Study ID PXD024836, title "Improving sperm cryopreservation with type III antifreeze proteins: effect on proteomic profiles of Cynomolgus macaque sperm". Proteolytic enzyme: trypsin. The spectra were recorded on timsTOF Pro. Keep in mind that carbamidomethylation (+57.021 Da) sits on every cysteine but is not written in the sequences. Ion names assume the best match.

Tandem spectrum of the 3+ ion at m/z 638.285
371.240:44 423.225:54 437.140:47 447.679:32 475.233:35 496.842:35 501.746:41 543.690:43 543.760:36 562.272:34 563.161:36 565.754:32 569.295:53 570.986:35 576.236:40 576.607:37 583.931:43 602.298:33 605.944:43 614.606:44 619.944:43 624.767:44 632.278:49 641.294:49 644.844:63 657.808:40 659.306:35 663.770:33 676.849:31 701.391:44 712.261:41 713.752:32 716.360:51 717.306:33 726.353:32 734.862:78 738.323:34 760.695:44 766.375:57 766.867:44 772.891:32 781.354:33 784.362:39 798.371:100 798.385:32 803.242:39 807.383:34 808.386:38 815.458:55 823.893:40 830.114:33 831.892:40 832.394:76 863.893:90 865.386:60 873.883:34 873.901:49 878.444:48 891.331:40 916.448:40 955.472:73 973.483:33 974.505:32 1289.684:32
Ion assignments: no ion series assigned
Putative IDs: no confident match